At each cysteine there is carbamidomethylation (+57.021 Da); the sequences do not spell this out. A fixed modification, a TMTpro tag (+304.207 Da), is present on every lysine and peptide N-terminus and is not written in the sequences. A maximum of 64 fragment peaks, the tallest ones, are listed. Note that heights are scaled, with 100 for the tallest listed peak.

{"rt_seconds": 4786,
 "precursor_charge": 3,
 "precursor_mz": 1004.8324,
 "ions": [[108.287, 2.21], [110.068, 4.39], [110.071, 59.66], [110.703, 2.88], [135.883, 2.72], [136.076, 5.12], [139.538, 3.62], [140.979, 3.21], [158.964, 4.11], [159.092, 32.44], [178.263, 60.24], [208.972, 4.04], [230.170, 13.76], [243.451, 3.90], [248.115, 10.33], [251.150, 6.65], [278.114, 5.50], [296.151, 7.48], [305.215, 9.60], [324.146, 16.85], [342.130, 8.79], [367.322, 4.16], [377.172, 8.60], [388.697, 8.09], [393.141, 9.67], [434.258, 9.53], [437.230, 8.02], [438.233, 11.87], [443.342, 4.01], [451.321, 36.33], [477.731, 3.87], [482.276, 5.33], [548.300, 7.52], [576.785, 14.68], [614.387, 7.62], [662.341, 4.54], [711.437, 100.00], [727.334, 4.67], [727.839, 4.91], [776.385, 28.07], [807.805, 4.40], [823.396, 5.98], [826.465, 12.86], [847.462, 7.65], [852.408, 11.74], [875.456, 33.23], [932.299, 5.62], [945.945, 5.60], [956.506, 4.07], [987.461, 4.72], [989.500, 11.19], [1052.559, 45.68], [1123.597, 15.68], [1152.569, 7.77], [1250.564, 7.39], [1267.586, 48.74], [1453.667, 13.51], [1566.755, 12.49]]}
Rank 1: ENNNVNYDWIHWAPEDPYK (99%)
Formula: C126[13C]14H196N30[15N]4O40
Matched intensity: 73%
Residues the ladder does not order: P14-E15
Explained peaks: y3 = 711.437, Imm-H = 110.071, b8 = 1267.586, y6 = 1052.559, y1 = 451.321, b5 = 875.456, Imm-W = 159.092, b4 = 776.385, internal HW = 324.146, y7 = 1123.597, b9 = 1453.667, y4 = 826.465, b10 = 1566.755, b11(2+) = 852.408, b6 = 989.500, internal NYD = 393.141, cleaved tag = 305.215, b1 = 434.258, internal PED = 342.130, internal WIH = 437.230, b7 = 1152.569, a5 = 847.462, y2 = 614.387, b2 = 548.300, internal HW-CO = 296.151, b8-NH3 = 1250.564, internal IH = 251.150, internal NY = 278.114, Imm-Y = 136.076, b3 = 662.341

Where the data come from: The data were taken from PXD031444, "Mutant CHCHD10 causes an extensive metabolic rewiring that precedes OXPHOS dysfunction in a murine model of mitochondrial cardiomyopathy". The sample derives from Mus musculus. The sample: material: heart. Proteins were digested with trypsin. The peptide ions were fragmented by HCD; the mass spectrometer was Orbitrap Fusion Lumos.